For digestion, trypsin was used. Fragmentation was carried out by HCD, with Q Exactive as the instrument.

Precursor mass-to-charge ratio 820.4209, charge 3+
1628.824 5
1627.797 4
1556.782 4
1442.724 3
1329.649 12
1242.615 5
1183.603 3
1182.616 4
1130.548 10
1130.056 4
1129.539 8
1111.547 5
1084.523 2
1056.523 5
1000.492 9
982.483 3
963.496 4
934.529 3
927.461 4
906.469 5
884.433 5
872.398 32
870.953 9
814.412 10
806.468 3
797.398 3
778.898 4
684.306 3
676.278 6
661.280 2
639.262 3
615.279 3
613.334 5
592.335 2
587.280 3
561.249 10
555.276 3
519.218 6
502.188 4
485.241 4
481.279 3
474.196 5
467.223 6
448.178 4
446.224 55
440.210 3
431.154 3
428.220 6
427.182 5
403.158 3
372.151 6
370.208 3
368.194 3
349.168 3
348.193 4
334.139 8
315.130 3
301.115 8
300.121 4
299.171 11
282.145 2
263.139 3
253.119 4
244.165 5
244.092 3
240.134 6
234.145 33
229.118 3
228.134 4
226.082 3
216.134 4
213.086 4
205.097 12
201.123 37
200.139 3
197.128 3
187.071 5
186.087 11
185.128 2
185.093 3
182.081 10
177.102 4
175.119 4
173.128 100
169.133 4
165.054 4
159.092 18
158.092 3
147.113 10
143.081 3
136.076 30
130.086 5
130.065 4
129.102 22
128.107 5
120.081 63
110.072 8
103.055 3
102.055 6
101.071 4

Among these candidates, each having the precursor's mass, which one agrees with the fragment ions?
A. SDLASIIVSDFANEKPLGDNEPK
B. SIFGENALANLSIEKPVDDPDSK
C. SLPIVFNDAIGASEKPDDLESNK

The answer is B, SIFGENALANLSIEKPVDDPDSK. Matched ions (b and y): 2 for A, 23 for B and 5 for C.

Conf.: probable, 90%
Peak annotations: 102.055 is immonium E | 120.081 is immonium F | 129.102 is y1-H2O | 130.086 is y1-NH3 | 147.113 is y1 | 158.092 is internal-NA-CO | 169.133 is internal-PV-CO | 173.128 is a2 | 177.102 is internal-FG-CO | 185.093 is internal-DP-CO | 185.128 is internal-AL | 186.087 is internal-NA | 187.071 is internal-GE | 197.128 is internal-PV | 200.139 is internal-NL-CO | 201.123 is b2 | 205.097 is internal-FG | 213.086 is internal-DP | 216.134 is y2-H2O | 226.082 is internal-EN-H2O | 228.134 is internal-NL | 234.145 is y2 | 244.092 is internal-EN | 299.171 is internal-NAL | 300.121 is internal-PDS | 301.115 is internal-GEN | 315.130 is internal-ENA | 334.139 is internal-FGE | 348.193 is b3 | 349.168 is y3 | 370.208 is internal-NALA | 372.151 is internal-GENA | 427.182 is internal-PVDD | 428.220 is y4-H2O | 446.224 is y4 | 561.249 is y5 | 639.262 is internal-PVDDPD | 676.278 is y6 | 778.898 is y14++ | 814.412 is y15++ | 870.953 is y16++ | 872.398 is y8 | 906.469 is y17++ | 963.496 is y18++ | 982.483 is y9-H2O | 1000.492 is y9 | 1056.523 is y20++ | 1129.539 is y10 | 1130.056 is y21++ | 1130.548 is y21++ isotope | 1242.615 is y11 | 1329.649 is y12 | 1442.724 is y13 | 1556.782 is y14 | 1627.797 is y15